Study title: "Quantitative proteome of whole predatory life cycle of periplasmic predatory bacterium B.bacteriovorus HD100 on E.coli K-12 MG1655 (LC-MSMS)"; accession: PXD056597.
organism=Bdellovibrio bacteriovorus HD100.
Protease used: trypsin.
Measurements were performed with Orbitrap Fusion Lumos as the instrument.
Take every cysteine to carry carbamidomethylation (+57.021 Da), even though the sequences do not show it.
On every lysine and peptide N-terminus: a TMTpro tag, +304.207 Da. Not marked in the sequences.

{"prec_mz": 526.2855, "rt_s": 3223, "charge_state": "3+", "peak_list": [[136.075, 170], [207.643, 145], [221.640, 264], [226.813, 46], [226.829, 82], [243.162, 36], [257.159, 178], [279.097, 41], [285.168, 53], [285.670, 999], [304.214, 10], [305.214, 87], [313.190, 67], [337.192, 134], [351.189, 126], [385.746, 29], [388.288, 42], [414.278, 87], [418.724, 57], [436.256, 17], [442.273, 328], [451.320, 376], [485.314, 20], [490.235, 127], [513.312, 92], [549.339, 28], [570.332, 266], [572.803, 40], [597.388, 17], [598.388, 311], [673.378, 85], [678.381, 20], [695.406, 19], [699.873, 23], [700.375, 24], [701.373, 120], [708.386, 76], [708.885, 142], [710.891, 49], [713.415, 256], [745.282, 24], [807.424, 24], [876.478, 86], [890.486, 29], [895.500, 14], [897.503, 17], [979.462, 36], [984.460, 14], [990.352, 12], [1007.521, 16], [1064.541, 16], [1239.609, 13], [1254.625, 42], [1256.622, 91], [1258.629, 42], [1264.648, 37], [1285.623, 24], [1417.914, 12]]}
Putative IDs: {"HAGMYDFK": "secure, 99%"}
PTMs: only the fixed ones | Chemical formula: C60[13C]14H111N13[15N]4O18S | Calculated mass: 1575.8365 Da | Mass error: -1.1 ppm | Bonds covered: 7 of 7 | Source protein: oxoglutarate dehydrogenase (succinyl-transferring) (sucA, Q6MJP2) | Location: 596-603 | Organism: Bdellovibrio bacteriovorus | Precursor neutral mass: 1575.835 Da
Explained peaks: 136.08 [Y immonium], 221.64 [b1++], 257.16 [b2++], 279.10 [internal YD], 285.67 [b3++], 305.21 [tag ion], 351.19 [b4++], 414.28 [a1], 442.27 [b1], 451.32 [y1], 485.31 [a2], 490.24 [b6++], 513.31 [b2], 570.33 [b3], 598.39 [y2], 673.38 [a4], 695.41 [y3-H2O], 701.37 [b4], 713.42 [y3], 876.48 [y4], 979.46 [b6], 1007.52 [y5], 1064.54 [y6]